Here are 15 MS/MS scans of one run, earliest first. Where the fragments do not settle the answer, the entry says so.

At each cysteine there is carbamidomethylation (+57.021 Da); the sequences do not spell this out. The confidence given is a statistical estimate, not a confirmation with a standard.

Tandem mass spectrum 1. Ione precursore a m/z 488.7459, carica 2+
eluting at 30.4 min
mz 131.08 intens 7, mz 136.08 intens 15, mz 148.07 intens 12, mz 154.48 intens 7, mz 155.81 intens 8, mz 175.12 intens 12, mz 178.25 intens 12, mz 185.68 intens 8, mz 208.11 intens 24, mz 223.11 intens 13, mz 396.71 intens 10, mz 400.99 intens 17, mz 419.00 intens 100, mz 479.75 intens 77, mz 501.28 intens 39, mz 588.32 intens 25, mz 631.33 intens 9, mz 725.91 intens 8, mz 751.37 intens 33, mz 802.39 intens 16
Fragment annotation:
- 136.08: Imm-Y
- 175.12: y1
- 208.11: b2-H2O
- 479.75: precursor-H2O^2
- 501.28: y4
- 588.32: y5
- 751.37: y6
Suggested sequence: QPYSPQTR 0.90

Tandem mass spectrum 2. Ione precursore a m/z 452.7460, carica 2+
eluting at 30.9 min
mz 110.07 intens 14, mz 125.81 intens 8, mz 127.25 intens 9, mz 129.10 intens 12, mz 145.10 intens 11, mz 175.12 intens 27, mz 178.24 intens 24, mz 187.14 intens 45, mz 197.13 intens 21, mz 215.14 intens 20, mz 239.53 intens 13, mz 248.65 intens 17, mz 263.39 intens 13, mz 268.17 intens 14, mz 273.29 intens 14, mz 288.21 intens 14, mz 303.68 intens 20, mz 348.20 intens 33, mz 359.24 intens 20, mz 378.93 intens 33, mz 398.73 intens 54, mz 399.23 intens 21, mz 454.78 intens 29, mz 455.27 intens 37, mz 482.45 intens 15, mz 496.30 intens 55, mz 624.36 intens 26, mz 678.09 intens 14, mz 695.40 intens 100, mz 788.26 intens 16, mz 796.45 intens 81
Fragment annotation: none made
Suggested sequence: not identified

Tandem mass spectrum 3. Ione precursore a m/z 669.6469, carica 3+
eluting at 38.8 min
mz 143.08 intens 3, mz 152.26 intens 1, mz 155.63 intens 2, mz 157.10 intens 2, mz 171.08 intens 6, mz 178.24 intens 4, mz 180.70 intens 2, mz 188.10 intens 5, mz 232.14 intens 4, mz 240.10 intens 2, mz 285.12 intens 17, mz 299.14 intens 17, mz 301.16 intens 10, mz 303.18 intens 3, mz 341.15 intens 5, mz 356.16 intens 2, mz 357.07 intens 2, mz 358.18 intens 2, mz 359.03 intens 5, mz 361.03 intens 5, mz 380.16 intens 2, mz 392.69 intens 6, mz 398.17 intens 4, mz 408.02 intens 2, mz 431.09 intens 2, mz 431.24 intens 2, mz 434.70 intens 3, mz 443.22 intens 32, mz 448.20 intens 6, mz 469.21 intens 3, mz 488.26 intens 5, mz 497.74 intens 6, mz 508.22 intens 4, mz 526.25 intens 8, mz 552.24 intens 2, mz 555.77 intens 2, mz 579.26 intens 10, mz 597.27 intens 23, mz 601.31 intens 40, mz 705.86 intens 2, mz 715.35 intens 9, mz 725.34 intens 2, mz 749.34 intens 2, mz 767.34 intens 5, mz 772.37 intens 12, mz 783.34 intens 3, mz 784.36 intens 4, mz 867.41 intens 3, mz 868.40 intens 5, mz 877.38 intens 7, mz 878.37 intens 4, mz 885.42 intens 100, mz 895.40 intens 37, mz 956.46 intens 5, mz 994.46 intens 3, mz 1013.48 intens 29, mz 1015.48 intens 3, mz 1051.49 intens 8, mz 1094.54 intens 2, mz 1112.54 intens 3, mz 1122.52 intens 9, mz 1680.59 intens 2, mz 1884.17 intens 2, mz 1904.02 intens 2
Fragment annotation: none made
Suggested sequence: none found

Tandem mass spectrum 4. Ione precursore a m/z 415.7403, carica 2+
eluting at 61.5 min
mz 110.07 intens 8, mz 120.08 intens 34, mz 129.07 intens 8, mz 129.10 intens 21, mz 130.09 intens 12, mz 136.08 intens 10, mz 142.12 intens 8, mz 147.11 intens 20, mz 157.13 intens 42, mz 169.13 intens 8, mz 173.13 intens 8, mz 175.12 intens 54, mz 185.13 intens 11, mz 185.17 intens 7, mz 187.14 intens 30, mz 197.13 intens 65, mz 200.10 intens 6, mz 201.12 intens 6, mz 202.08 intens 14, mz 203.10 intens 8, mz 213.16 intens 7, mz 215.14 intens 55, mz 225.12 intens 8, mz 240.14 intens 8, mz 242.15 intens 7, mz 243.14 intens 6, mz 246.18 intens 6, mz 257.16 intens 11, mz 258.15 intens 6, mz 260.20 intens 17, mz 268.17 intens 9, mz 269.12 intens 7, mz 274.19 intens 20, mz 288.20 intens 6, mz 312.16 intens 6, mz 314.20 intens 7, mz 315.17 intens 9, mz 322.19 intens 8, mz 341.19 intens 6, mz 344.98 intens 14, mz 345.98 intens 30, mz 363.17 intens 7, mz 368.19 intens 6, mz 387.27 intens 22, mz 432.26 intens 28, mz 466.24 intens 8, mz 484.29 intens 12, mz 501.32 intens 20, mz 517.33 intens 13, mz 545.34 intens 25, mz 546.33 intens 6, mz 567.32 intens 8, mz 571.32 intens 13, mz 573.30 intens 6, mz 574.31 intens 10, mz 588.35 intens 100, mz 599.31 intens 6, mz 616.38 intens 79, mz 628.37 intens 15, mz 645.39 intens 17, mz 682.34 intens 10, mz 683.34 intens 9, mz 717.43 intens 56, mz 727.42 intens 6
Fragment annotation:
- 175.12: y1
- 215.14: a2
- 225.12: b2-H2O
- 243.14: b2
- 257.16: y2-NH3
- 274.19: y2
- 312.16: b3-H2O
- 315.17: internal-ISN
- 387.27: y3
- 484.29: y4-NH3
- 501.32: y4
- 571.32: y5-NH3
- 588.35: y5
Suggested sequence: EISNLVR 0.90
Likely co-fragmented peptide: ITAISAVR, charge 2, m/z 415.76; its peaks: y4 432.26, y5 545.34, y6 616.38, y7 717.43

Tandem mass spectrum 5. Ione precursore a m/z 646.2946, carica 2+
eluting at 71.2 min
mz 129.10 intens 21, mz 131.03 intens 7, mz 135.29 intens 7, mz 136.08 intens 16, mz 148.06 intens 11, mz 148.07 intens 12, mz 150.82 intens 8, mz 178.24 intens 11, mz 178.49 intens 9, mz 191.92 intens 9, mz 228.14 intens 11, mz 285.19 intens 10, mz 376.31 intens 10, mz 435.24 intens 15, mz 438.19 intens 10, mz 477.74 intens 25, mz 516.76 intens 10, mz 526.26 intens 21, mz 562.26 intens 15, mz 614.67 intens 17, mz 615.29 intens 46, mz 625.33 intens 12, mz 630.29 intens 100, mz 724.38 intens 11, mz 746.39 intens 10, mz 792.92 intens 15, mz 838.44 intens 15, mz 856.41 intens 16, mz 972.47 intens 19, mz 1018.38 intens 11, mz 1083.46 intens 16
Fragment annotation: none made
Suggested sequence: unassigned

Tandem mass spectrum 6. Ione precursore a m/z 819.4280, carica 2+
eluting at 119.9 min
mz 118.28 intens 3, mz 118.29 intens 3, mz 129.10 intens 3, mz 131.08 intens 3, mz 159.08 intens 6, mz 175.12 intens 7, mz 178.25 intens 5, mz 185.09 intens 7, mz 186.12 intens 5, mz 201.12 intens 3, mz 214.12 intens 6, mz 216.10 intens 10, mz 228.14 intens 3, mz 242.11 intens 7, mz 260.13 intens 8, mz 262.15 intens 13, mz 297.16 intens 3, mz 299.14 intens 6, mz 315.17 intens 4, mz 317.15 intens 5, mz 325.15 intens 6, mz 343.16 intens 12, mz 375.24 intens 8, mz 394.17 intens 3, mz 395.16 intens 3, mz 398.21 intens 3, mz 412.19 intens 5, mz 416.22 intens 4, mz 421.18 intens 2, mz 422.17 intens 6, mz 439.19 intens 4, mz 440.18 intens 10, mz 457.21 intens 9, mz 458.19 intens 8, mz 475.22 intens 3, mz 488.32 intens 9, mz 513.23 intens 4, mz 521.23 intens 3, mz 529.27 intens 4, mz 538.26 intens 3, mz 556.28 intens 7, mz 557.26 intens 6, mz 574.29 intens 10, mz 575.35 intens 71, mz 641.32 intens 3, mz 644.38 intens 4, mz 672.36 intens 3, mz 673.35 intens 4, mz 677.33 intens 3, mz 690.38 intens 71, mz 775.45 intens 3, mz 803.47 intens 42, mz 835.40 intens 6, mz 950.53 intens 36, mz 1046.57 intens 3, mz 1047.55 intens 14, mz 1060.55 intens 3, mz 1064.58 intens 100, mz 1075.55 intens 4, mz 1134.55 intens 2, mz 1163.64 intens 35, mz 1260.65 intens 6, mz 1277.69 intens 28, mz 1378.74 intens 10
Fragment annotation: none made
Suggested sequence: unidentified

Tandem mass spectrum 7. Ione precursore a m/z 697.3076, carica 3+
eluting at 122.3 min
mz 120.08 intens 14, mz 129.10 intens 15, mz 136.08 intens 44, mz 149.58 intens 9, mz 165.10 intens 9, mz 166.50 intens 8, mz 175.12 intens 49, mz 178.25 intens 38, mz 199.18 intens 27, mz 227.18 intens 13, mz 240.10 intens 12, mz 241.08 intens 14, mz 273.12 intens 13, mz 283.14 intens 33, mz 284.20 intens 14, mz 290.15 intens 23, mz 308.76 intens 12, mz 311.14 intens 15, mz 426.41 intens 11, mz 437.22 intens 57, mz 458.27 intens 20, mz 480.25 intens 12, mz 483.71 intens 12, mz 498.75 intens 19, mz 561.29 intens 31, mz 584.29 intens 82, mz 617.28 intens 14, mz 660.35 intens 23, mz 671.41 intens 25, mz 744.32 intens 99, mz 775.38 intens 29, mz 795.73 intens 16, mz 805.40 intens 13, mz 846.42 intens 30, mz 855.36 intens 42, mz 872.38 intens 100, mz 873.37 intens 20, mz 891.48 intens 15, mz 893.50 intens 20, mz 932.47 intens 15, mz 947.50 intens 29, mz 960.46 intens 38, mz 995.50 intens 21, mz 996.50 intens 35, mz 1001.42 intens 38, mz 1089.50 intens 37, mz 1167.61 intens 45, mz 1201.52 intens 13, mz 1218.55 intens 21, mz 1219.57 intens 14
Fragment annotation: none made
Suggested sequence: unidentified

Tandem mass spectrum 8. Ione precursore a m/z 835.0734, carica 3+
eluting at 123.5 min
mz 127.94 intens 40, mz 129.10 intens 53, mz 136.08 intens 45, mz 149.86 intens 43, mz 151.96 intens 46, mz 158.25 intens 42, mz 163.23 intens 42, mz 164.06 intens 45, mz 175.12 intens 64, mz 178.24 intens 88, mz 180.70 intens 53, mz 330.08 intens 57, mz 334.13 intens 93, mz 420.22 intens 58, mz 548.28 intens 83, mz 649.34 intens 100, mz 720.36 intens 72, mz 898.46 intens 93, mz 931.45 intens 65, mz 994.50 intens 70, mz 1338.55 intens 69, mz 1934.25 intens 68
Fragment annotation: none made
Suggested sequence: unidentified

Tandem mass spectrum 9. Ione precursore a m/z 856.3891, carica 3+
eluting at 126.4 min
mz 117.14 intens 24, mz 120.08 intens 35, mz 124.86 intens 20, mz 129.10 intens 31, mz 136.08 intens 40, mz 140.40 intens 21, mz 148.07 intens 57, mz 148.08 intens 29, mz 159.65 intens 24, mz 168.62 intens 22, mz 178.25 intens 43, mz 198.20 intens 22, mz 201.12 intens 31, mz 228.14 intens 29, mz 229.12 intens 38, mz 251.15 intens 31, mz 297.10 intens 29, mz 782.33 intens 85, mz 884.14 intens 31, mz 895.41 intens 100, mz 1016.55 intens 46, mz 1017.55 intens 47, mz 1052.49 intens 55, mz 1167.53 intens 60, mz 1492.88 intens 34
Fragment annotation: none made
Suggested sequence: no peptide assigned

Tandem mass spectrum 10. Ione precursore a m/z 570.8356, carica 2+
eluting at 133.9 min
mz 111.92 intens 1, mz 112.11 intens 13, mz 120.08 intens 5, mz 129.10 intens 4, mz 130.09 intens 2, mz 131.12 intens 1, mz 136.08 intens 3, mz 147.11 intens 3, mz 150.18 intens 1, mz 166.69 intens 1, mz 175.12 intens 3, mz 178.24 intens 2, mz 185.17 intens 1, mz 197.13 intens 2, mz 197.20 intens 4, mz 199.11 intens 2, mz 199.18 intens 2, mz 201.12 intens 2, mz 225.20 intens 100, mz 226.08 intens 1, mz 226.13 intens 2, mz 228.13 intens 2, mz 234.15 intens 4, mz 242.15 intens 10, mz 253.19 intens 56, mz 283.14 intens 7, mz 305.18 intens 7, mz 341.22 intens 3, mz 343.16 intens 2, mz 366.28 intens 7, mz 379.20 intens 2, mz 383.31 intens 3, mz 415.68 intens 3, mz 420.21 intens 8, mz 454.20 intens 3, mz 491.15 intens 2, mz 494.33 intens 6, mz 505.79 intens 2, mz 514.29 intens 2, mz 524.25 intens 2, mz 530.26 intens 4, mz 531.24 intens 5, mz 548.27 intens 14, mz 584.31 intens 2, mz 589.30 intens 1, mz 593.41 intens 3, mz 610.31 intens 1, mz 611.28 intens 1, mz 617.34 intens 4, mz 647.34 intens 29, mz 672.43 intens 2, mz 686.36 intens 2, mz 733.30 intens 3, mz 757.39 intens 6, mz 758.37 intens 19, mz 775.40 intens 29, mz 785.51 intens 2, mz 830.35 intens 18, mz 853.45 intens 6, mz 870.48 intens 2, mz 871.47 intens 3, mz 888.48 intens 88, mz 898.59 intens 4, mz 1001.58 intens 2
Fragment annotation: none made
Suggested sequence: unassigned

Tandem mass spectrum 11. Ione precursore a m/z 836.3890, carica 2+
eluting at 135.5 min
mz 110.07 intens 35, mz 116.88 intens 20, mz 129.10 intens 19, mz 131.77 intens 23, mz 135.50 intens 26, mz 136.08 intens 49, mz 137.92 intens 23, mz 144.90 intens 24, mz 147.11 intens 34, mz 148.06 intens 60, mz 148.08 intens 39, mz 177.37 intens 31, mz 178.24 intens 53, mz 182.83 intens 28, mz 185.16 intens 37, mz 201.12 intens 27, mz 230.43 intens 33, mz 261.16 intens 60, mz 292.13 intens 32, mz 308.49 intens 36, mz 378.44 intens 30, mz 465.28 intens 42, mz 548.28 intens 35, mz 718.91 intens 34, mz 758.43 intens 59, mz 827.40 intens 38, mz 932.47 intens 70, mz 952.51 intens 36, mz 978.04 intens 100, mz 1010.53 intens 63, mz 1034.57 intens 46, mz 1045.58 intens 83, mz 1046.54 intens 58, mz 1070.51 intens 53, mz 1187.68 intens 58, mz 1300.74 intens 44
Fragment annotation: none made
Suggested sequence: unidentified

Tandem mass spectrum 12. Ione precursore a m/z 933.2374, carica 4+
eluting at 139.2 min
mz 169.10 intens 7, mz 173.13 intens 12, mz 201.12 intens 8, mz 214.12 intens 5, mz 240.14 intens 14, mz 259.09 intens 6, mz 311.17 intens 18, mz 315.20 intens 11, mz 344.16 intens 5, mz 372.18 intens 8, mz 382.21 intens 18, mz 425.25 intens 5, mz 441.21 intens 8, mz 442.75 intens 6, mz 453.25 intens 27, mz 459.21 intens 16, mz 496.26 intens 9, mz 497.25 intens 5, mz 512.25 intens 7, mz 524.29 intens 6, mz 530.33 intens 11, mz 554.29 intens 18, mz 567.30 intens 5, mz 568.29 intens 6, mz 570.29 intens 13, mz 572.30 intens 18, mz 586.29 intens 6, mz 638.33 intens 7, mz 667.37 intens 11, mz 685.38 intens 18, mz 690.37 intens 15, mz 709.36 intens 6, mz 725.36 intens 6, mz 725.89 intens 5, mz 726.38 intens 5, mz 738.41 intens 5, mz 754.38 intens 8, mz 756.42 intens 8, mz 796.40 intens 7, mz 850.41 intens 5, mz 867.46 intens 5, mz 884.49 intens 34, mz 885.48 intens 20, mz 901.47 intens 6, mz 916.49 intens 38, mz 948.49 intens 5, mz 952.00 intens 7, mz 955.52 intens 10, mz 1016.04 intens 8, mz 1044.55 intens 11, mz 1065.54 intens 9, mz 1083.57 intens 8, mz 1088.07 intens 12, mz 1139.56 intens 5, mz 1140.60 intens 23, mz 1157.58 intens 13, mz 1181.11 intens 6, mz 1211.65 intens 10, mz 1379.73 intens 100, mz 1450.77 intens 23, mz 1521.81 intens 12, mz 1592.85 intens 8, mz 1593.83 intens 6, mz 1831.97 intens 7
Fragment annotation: none made
Suggested sequence: none found

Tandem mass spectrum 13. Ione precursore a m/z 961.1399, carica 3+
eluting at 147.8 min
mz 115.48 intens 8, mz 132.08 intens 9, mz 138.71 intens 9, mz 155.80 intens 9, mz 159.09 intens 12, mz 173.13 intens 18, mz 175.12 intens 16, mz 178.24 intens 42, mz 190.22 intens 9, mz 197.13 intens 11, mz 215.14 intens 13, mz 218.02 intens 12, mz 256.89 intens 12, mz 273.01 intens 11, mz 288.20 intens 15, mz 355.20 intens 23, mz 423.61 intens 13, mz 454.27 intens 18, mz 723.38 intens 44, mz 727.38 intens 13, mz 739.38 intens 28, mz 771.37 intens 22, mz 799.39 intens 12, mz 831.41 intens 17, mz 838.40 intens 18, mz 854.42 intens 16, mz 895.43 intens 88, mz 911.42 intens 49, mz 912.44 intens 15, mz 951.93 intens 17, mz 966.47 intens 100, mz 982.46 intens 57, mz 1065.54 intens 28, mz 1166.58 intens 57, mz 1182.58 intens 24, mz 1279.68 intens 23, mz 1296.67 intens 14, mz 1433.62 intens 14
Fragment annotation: none made
Suggested sequence: unassigned

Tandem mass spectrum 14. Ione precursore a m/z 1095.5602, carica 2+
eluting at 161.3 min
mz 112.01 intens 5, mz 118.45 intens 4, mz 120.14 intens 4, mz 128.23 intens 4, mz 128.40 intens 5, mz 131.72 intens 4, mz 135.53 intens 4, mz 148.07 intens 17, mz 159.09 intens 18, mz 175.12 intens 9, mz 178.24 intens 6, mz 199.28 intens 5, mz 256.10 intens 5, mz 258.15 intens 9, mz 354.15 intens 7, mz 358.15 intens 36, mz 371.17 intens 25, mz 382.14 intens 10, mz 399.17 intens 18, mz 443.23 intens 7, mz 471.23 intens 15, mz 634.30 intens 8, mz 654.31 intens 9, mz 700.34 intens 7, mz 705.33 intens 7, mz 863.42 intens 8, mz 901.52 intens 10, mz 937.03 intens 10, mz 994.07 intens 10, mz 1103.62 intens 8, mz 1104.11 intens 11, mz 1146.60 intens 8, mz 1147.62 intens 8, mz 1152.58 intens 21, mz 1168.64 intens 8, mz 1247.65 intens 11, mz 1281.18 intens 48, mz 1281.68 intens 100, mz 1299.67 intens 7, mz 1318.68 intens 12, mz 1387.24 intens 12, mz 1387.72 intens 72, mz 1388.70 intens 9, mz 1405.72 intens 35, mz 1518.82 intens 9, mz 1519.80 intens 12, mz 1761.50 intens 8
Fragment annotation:
- 175.12: y1
- 258.15: b3
- 654.31: b7-H2O
- 700.34: y5
- 863.42: y6
- 1146.60: y9
- 1247.65: y10
- 1318.68: y11
- 1387.72: y12-H2O
- 1388.70: y12-NH3
- 1405.72: y12
- 1518.82: y13
Suggested sequence: TVGIDDAISATGLLYSQFYR 0.90

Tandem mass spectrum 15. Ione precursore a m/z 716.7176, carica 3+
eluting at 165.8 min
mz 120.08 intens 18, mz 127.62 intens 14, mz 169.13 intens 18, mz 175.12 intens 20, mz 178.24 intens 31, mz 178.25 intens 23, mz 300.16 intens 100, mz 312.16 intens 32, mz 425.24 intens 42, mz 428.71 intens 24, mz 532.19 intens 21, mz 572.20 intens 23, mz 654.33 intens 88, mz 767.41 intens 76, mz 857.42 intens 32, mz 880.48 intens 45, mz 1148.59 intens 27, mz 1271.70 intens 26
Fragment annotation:
- 175.12: y1
- 300.16: b3
- 312.16: internal-PVD
- 425.24: internal-IPVD
- 654.33: y6
- 767.41: y7
- 880.48: y8
Suggested sequence: ADIIPVDIVANM[+15.9949]IIASASYR 0.90

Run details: Species sampled: Caenorhabditis elegans. The study asks how two protective Pseudomonas isolates from the natural C. elegans microbiota change the host proteome. Wild-type worms were raised on peptone-free medium plates with lawns of P. lurida MYb11, P. fluorescens MYb115 or the control E. coli OP50, and were harvested as young adults, with four biological replicates per diet. Conditions of this sample: material: whole body; genotype: wild type; treatment: Pseudomonas lurida MYb11; time: 12 h post L4 (young adult); medium: peptone-free medium plates. Cleavage enzyme: trypsin. Fragmentation: HCD; instrument: Orbitrap Fusion Lumos.